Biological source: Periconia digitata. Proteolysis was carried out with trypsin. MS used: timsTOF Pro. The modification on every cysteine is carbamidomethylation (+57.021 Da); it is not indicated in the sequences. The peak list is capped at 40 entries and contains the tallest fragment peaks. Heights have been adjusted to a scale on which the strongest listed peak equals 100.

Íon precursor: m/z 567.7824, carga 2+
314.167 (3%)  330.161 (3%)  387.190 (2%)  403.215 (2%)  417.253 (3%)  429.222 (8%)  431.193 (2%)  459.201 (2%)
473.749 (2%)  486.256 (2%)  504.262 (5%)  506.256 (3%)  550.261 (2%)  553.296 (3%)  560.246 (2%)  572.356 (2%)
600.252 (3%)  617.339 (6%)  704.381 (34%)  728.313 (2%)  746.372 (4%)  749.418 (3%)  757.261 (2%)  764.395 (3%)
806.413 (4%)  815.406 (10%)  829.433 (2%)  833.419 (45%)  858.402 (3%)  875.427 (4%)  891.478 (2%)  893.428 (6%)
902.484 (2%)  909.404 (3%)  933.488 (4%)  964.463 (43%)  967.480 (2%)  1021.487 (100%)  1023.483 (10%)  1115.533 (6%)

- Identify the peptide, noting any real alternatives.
  IGMESLEVEK
Est. probability: 99%

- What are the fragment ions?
  504.262 = y4, 617.339 = y5, 704.381 = y6, 833.419 = y7, 964.463 = y8, 1021.487 = y9, 431.193 = b4, 486.256 = y4-H2O, 815.406 = y7-H2O, 330.161 = internal ESL

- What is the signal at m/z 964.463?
  m/z 964.463 is y8: the last 8 residues (MESLEVEK), charge 1+.

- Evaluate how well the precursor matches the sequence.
  From the calculated m/z, 567.7892, an error of -12.0 ppm follows.

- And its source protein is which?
  ABC transporter domain-containing protein (PDIGIT_LOCUS12746, A0A9W4UP63), residues 191 to 200.